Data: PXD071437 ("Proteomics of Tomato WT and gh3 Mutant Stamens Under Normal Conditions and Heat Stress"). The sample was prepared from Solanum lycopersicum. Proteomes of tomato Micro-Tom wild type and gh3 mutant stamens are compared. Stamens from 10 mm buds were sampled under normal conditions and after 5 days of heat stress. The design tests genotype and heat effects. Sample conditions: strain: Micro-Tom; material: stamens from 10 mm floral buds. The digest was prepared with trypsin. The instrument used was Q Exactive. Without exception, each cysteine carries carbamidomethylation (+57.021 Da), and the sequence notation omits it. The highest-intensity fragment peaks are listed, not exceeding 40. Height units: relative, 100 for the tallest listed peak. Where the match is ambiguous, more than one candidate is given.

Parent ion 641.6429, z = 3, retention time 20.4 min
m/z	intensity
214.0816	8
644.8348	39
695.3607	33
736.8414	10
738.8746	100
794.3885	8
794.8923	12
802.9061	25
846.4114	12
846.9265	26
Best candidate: GSSSQSTSSSTTRPGTAAPR
Assignment confidence: 0.90
Chemical formula: C74H127N27O33 | Calculated mass: 1921.9090 Da | Precursor neutral mass: 1921.907 Da
Explained peaks: [(214.08, "b_3-H2O"), (644.83, "y_13^2+"), (695.36, "y_14^2+"), (738.87, "y_15^2+"), (794.39, "y_16-NH3^2+"), (794.89, "y_16-NH3^2+ 13C"), (802.91, "y_16^2+"), (846.41, "y_17^2+")]